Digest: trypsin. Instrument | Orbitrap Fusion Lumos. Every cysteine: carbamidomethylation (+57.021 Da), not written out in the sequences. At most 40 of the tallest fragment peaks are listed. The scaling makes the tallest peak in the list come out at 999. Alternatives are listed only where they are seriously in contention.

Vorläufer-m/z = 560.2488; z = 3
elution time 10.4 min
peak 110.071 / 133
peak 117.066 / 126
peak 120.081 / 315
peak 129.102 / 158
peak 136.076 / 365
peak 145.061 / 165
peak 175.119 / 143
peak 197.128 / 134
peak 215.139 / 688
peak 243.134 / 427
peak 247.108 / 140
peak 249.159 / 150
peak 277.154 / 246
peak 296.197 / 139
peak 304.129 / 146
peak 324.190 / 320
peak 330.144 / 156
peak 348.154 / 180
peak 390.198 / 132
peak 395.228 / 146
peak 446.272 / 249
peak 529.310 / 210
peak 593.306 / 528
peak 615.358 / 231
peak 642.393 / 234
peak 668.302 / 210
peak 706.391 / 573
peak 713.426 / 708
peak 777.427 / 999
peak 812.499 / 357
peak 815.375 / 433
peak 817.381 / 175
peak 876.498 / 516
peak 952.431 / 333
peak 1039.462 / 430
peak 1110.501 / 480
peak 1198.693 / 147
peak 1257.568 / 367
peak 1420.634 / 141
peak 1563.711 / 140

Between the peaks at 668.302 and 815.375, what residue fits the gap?
The step is 147.073; phenylalanine (F) has residue mass 147.068 and matches it.

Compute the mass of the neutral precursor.
A neutral mass of 1677.725 Da follows from (m/z − 1.00728) × 3.

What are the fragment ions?
ion	m/z
Imm-H	110.071
a_2	117.066
Imm-F	120.081
y_1-H2O	129.102
Imm-Y	136.076
b_2	145.061
y_4	390.198
y_6	668.302
y_7	815.375
y_8	952.431
y_9	1039.462
y_10	1110.501
y_11	1257.568
y_12	1420.634

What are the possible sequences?
1. SGNYFASHFFMGGEK (0.99)